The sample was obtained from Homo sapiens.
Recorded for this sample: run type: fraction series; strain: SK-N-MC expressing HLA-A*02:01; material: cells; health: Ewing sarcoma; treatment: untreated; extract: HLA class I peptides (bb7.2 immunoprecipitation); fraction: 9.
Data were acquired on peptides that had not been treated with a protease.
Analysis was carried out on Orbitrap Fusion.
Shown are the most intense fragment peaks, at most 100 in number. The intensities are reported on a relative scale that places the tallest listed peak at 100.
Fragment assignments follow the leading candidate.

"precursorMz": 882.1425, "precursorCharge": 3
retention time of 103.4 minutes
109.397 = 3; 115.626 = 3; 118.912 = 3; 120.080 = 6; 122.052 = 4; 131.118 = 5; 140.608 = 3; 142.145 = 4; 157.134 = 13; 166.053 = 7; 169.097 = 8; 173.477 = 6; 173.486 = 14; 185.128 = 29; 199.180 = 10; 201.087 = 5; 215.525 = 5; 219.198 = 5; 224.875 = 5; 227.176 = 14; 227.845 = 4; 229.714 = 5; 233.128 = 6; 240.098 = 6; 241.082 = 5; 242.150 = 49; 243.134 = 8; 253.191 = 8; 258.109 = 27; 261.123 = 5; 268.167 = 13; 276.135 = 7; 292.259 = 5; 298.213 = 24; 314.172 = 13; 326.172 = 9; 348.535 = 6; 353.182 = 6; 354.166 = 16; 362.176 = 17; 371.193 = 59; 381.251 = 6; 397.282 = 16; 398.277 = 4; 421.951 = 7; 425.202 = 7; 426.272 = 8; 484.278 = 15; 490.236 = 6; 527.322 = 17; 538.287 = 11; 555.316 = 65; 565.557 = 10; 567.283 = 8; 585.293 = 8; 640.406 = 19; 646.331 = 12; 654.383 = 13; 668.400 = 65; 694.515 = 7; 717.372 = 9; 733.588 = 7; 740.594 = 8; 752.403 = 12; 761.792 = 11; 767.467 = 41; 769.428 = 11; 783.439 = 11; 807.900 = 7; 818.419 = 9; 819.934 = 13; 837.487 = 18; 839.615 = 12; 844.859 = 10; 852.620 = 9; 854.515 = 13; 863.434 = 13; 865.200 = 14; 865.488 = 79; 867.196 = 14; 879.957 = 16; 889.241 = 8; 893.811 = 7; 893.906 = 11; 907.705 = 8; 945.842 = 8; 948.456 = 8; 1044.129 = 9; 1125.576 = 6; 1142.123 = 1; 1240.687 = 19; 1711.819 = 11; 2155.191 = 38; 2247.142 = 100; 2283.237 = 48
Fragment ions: 166.053 = y1 +M[Oxidation], 362.176 = y3 +PV, 490.236 = y4 +Q, 646.331 = y5 +R, 717.372 = y6 +A, 818.419 = y7 +T, 227.176 = b2 +LI, 298.213 = b3 +A, 397.282 = b4 +V, 2155.191 = b20, 2283.237 = b21 +Q, 1142.123 = b21^2+, 199.180 = a2, 120.080 = imm(F)
Leading candidate: LIAVPAVLPSFTPYVEETARQPVM[Oxidation] (fairly high)
Precursor mass error: +2.8 ppm; Explained intensity: 16%; Backbone bonds with an ion: 9 of 23; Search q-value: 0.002; Protein: Mitotic checkpoint serine/threonine-protein kinase BUB1 beta (BUB1B, O60566); Protein positions: 330-353; Organism: Homo sapiens; Order taken from the database: P5-E17, P22-V23